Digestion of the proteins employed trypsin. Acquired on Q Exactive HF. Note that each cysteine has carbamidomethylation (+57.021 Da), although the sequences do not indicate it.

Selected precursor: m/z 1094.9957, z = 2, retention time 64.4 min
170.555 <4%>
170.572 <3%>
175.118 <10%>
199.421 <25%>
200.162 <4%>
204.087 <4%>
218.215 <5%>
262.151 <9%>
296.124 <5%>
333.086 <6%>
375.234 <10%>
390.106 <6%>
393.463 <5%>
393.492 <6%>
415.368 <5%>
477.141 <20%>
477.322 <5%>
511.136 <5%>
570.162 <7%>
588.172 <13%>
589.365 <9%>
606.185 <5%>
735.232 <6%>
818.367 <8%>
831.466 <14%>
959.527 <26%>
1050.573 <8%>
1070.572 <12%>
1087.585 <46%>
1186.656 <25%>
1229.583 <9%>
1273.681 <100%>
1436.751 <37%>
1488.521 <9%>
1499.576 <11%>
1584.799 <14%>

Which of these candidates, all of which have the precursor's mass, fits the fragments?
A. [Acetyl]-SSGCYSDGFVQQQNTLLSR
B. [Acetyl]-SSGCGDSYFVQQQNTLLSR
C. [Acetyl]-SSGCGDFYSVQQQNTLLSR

C

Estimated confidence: 99%
Assigned peaks: y1 at 175.12, y2 at 262.15, int. CGD at 333.09, y3 at 375.23, int. GCGD at 390.11, b6-H2O at 588.17, y5 at 589.37, b6 at 606.19, b7-H2O at 735.23, y7 at 831.47, y8 at 959.53, y9-NH3 at 1070.57, y9 at 1087.59, y10 at 1186.66, y11 at 1273.68, y12 at 1436.75